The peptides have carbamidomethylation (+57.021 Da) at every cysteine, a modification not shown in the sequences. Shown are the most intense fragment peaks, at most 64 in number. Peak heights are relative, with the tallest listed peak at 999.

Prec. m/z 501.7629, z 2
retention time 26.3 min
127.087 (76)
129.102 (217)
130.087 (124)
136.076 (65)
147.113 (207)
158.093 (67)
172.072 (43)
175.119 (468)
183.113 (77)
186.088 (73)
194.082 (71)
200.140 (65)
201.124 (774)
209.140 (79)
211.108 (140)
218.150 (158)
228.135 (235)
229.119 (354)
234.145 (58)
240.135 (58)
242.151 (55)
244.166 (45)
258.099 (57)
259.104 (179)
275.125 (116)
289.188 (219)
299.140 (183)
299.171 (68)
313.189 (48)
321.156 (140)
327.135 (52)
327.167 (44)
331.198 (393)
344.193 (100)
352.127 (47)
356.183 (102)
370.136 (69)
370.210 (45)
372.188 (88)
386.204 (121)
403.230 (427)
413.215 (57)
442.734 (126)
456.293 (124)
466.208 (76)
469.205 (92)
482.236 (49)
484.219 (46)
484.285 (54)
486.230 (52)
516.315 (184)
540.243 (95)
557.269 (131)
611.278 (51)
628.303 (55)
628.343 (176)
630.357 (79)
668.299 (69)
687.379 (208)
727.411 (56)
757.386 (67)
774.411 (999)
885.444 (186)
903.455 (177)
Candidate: VQ[+0.9840]SGNINAAK
Est. probability: 95%
Alternative assignments: none in contention
Molecular formula: C41H71N13O16
Calculated monoisotopic mass: 1001.5142 Da
Cleavages seen: 9 of 9
Organism: Homo sapiens
Order not fixed by the main ion series: none
Fragment matches: y8 = 774.411, a2 = 201.124, y4 = 403.230, b2 = 229.119, int. NI = 228.135, y3 = 289.188, y1-H2O = 129.102, y7 = 687.379, y1 = 147.113, y9-H2O = 885.444, y5 = 516.315, int. SGN = 259.104, y9 = 903.455, y2 = 218.150, b2-H2O = 211.108, y1-NH3 = 130.087, y4-NH3 = 386.204, y7 2+ = 344.193, b5-H2O = 469.205, int. SGNI = 372.188, y6 = 630.357, int. NA = 186.088, int. INA = 299.171, y8-NH3 = 757.386, int. NA-CO = 158.093, y2-H2O = 200.140, int. NINA = 413.215, int. INAA = 370.210, int. GN = 172.072

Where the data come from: Sample organism: Homo sapiens. The proteins were cleaved with trypsin. Dissociation method: HCD.